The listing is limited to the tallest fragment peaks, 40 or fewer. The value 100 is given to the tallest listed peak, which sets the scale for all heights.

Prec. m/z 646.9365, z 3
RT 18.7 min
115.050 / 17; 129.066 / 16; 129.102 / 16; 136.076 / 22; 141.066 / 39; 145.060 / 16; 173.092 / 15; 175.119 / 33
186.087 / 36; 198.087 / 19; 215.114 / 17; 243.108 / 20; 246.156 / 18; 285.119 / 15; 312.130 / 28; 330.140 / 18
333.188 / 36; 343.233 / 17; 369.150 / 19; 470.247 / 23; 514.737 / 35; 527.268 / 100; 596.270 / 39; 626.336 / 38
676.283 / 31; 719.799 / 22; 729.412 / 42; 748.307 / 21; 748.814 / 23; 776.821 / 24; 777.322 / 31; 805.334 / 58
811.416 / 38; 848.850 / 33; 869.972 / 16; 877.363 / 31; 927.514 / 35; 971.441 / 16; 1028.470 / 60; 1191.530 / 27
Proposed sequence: GGAGSGGGSC[Carbamidomethyl]YGC[Carbamidomethyl]GQVGHSAR [0.75]
Observed mass: 1937.788 Da
Assigned peaks:
527.268,y5
1028.470,y10
805.334,y16^2
596.270,y11^2
626.336,y6
811.416,y8
333.188,y3
186.087,b3
514.737,y10^2
175.119,y1
848.850,y17^2
777.322,y15^2 13C
877.363,y18^2
676.283,y12^2
312.130,b5-H2O
1191.530,y11
776.821,y15^2
748.814,y14^2 13C
470.247,y4
136.076,imm. Y
719.799,y13^2
748.307,y14^2
243.108,b4
369.150,b6-H2O
330.140,b5
246.156,y2
115.050,b2
215.114,a4
145.060,internal GS
129.066,internal GA
971.441,y9

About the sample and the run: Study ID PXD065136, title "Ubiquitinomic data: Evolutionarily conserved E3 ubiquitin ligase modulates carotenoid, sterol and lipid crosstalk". Sample: Phaffia rhodozyma. The protein sample was treated with trypsin for digestion. Mass spectrometer: Q Exactive HF-X. Fragmentation method: HCD.